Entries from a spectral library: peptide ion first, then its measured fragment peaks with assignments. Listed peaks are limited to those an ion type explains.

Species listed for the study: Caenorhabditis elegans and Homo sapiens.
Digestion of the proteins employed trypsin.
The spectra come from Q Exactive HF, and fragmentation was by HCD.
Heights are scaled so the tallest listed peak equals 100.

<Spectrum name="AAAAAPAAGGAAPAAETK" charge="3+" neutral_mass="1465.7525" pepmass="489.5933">
<peakList>
<Peak mz="102.055" RelativeIntensity="34" assignment="immonium E"/>
<Peak mz="115.087" RelativeIntensity="93" assignment="a2"/>
<Peak mz="129.103" RelativeIntensity="96" assignment="y1-H2O"/>
<Peak mz="130.086" RelativeIntensity="65" assignment="y1-NH3"/>
<Peak mz="143.082" RelativeIntensity="96" assignment="b2"/>
<Peak mz="147.113" RelativeIntensity="100" assignment="y1"/>
<Peak mz="186.088" RelativeIntensity="31" assignment="int AGG"/>
<Peak mz="186.124" RelativeIntensity="12" assignment="a3"/>
<Peak mz="214.119" RelativeIntensity="45" assignment="b3"/>
<Peak mz="240.134" RelativeIntensity="67" assignment="int AAP"/>
<Peak mz="248.161" RelativeIntensity="22" assignment="y2"/>
<Peak mz="257.161" RelativeIntensity="24" assignment="a4"/>
<Peak mz="285.155" RelativeIntensity="28" assignment="b4"/>
<Peak mz="308.669" RelativeIntensity="43" assignment="y6^2+"/>
<Peak mz="311.172" RelativeIntensity="26" assignment="int AAAP"/>
<Peak mz="354.176" RelativeIntensity="15" assignment="int PAAGG"/>
<Peak mz="356.194" RelativeIntensity="23" assignment="b5"/>
<Peak mz="369.177" RelativeIntensity="21" assignment="int PAAE"/>
<Peak mz="425.215" RelativeIntensity="16" assignment="int PAAGGA"/>
<Peak mz="448.240" RelativeIntensity="22" assignment="y4"/>
<Peak mz="519.281" RelativeIntensity="18" assignment="y5"/>
<Peak mz="524.285" RelativeIntensity="19" assignment="b7"/>
<Peak mz="598.319" RelativeIntensity="12" assignment="y6-H2O"/>
<Peak mz="616.331" RelativeIntensity="77" assignment="y6"/>
<Peak mz="687.366" RelativeIntensity="15" assignment="y7"/>
<Peak mz="872.450" RelativeIntensity="17" assignment="y10"/>
</peakList>
</Spectrum>
Conf.: firm

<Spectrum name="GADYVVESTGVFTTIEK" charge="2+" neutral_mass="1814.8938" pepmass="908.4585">
<peakList>
<Peak mz="129.066" RelativeIntensity="18" assignment="b2"/>
<Peak mz="129.103" RelativeIntensity="38" assignment="y1-H2O"/>
<Peak mz="130.086" RelativeIntensity="35" assignment="y1-NH3"/>
<Peak mz="136.076" RelativeIntensity="100" assignment="immonium Y"/>
<Peak mz="147.113" RelativeIntensity="48" assignment="y1"/>
<Peak mz="226.082" RelativeIntensity="14" assignment="b3-H2O"/>
<Peak mz="244.093" RelativeIntensity="41" assignment="b3"/>
<Peak mz="258.144" RelativeIntensity="18" assignment="y2-H2O"/>
<Peak mz="379.161" RelativeIntensity="31" assignment="a4"/>
<Peak mz="407.157" RelativeIntensity="22" assignment="b4"/>
<Peak mz="478.227" RelativeIntensity="14" assignment="a5"/>
<Peak mz="506.226" RelativeIntensity="21" assignment="b5"/>
<Peak mz="738.398" RelativeIntensity="14" assignment="y6"/>
<Peak mz="995.530" RelativeIntensity="14" assignment="y9"/>
<Peak mz="1082.569" RelativeIntensity="14" assignment="y10"/>
<Peak mz="1211.604" RelativeIntensity="20" assignment="y11"/>
<Peak mz="1310.670" RelativeIntensity="24" assignment="y12"/>
</peakList>
</Spectrum>
Conf.: firm

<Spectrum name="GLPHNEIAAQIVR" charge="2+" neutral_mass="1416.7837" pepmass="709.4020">
<peakList>
<Peak mz="101.071" RelativeIntensity="18" assignment="immonium Q"/>
<Peak mz="102.056" RelativeIntensity="18" assignment="immonium E"/>
<Peak mz="110.072" RelativeIntensity="41" assignment="immonium H"/>
<Peak mz="143.081" RelativeIntensity="6" assignment="int AA"/>
<Peak mz="143.118" RelativeIntensity="18" assignment="a2"/>
<Peak mz="171.113" RelativeIntensity="7" assignment="b2"/>
<Peak mz="175.119" RelativeIntensity="43" assignment="y1"/>
<Peak mz="207.126" RelativeIntensity="28" assignment="int PH-CO"/>
<Peak mz="215.139" RelativeIntensity="28" assignment="int EI-CO"/>
<Peak mz="216.098" RelativeIntensity="7" assignment="int NE-CO"/>
<Peak mz="235.119" RelativeIntensity="100" assignment="int PH"/>
<Peak mz="243.134" RelativeIntensity="7" assignment="int EI"/>
<Peak mz="244.092" RelativeIntensity="13" assignment="int NE"/>
<Peak mz="252.107" RelativeIntensity="8" assignment="int HN"/>
<Peak mz="274.187" RelativeIntensity="7" assignment="y2"/>
<Peak mz="349.161" RelativeIntensity="12" assignment="int PHN"/>
<Peak mz="478.202" RelativeIntensity="16" assignment="int PHNE"/>
<Peak mz="567.303" RelativeIntensity="10" assignment="y10-NH3^2+"/>
<Peak mz="575.820" RelativeIntensity="77" assignment="y10^2+"/>
<Peak mz="586.368" RelativeIntensity="10" assignment="y5"/>
<Peak mz="591.287" RelativeIntensity="10" assignment="int PHNEI"/>
<Peak mz="615.836" RelativeIntensity="11" assignment="y11-NH3^2+"/>
<Peak mz="624.347" RelativeIntensity="82" assignment="y11^2+"/>
<Peak mz="657.406" RelativeIntensity="36" assignment="y6"/>
<Peak mz="770.491" RelativeIntensity="29" assignment="y7"/>
<Peak mz="899.539" RelativeIntensity="31" assignment="y8"/>
<Peak mz="1013.576" RelativeIntensity="100" assignment="y9"/>
<Peak mz="1150.634" RelativeIntensity="26" assignment="y10"/>
<Peak mz="1247.678" RelativeIntensity="11" assignment="y11"/>
</peakList>
</Spectrum>
Conf.: firm

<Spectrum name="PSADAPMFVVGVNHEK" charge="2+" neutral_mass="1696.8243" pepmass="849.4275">
<peakList>
<Peak mz="120.081" RelativeIntensity="35" assignment="immonium F"/>
<Peak mz="129.103" RelativeIntensity="21" assignment="y1-H2O"/>
<Peak mz="130.086" RelativeIntensity="13" assignment="y1-NH3"/>
<Peak mz="147.113" RelativeIntensity="21" assignment="y1"/>
<Peak mz="157.097" RelativeIntensity="24" assignment="a2"/>
<Peak mz="159.077" RelativeIntensity="13" assignment="int SA"/>
<Peak mz="167.082" RelativeIntensity="38" assignment="b2-H2O"/>
<Peak mz="169.097" RelativeIntensity="12" assignment="int AP"/>
<Peak mz="185.092" RelativeIntensity="43" assignment="b2"/>
<Peak mz="228.135" RelativeIntensity="12" assignment="a3"/>
<Peak mz="229.100" RelativeIntensity="15" assignment="int PM"/>
<Peak mz="238.119" RelativeIntensity="36" assignment="b3-H2O"/>
<Peak mz="252.109" RelativeIntensity="9" assignment="int NH"/>
<Peak mz="256.130" RelativeIntensity="22" assignment="b3"/>
<Peak mz="258.145" RelativeIntensity="16" assignment="y2-H2O"/>
<Peak mz="274.103" RelativeIntensity="18" assignment="int SAD"/>
<Peak mz="345.144" RelativeIntensity="13" assignment="int SADA"/>
<Peak mz="353.145" RelativeIntensity="23" assignment="b4-H2O"/>
<Peak mz="371.156" RelativeIntensity="100" assignment="b4"/>
<Peak mz="376.169" RelativeIntensity="19" assignment="int PMF"/>
<Peak mz="413.215" RelativeIntensity="25" assignment="y3"/>
<Peak mz="414.198" RelativeIntensity="36" assignment="a5"/>
<Peak mz="424.180" RelativeIntensity="15" assignment="b5-H2O"/>
<Peak mz="442.194" RelativeIntensity="34" assignment="b5"/>
<Peak mz="510.235" RelativeIntensity="9" assignment="y4-NH3"/>
<Peak mz="527.258" RelativeIntensity="29" assignment="y4"/>
<Peak mz="666.327" RelativeIntensity="9" assignment="y6-NH3"/>
<Peak mz="683.349" RelativeIntensity="43" assignment="y6"/>
<Peak mz="765.387" RelativeIntensity="9" assignment="y7-NH3"/>
<Peak mz="782.417" RelativeIntensity="30" assignment="y7"/>
<Peak mz="881.493" RelativeIntensity="22" assignment="y8"/>
<Peak mz="1028.556" RelativeIntensity="22" assignment="y9"/>
<Peak mz="1239.620" RelativeIntensity="13" assignment="y11-NH3"/>
<Peak mz="1256.646" RelativeIntensity="71" assignment="y11"/>
<Peak mz="1327.691" RelativeIntensity="11" assignment="y12"/>
</peakList>
</Spectrum>
Conf.: good